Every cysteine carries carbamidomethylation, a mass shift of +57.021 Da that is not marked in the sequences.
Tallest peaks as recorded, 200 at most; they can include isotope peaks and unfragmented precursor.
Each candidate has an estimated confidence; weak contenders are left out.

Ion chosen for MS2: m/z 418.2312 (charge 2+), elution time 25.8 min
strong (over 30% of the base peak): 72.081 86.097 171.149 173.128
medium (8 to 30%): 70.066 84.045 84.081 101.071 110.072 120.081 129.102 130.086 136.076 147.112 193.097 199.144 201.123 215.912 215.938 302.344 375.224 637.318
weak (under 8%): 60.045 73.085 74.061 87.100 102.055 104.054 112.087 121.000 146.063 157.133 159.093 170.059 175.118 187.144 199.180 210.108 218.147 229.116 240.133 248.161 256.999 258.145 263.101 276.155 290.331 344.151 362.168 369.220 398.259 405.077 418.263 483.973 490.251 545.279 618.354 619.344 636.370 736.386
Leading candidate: VVFDVEK (0.99)
Mass error: -1.0 ppm; Intensity explained: 51%; Precursor neutral mass: 834.448 Da; Residues whose order the peaks leave open: none
Peak assignments: y1+ = 147.112, y2+ = 276.155, y3+ = 375.224, y4+ = 490.251, y5+ = 637.318, y6+ = 736.386, b2+ = 199.144, y1-H2O+ = 129.102, y1-NH3+ = 130.086, y2-H2O+ = 258.145, a2+ = 171.149, VE-CO internal = 201.123, VE internal = 229.116, FD internal = 263.101, imm. V = 72.081, imm. E-H2O = 84.045, imm. K-NH3 = 84.081, imm. E = 102.055, imm. F = 120.081, imm. V isotope = 73.085

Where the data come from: This sample is of Giardia duodenalis assemblage B origin. Sample conditions: strain: WBC6; material: trophozoites; genotype: wild type (untransfected); medium: modified TYI-S-33. The protease here was trypsin. The mass spectrometer used was Q Exactive HF, with HCD as the fragmentation method.